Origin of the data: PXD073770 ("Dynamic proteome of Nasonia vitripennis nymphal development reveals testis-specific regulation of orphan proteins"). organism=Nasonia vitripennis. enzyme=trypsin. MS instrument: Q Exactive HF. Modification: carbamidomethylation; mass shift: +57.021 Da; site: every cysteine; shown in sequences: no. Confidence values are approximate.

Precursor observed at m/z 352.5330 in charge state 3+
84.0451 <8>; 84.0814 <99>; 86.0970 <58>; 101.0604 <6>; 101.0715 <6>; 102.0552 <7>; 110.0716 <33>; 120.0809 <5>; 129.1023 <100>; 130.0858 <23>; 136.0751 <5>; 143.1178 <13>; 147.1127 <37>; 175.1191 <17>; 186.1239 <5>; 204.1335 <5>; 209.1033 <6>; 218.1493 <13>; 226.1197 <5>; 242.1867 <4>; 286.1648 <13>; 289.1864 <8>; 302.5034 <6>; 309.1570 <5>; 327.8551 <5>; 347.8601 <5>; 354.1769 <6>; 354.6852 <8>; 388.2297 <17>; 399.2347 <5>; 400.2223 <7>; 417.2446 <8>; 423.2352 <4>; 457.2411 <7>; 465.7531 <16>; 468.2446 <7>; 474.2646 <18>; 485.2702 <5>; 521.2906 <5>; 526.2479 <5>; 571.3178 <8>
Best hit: LKENPGQAAK
How sure: near certain, 99%
Elemental formula: C45H78N14O15 | Share of listed intensity explained: 72% | Bond coverage: 7 of 9 | Source protein: ATPase V1 complex subunit H C-terminal domain-containing protein (100121857, A0A7M7HED7) | Precursor neutral mass: 1054.577 Da
What each peak is:
ion	m/z
immonium E-18	84.0451
immonium K-17	84.0814
immonium L/I	86.0970
immonium Q	101.0715
immonium E	102.0552
y1-18	129.1023
y1-17	130.0858
y1	147.1127
y2	218.1493
b2	242.1867
y6^2	286.1648
y3	289.1864
internal-PGQA	354.1769
y4-18	399.2347
y4-17	400.2223
y4	417.2446
y5-17	457.2411
b4-17	468.2446
y5	474.2646
b4	485.2702
y6	571.3178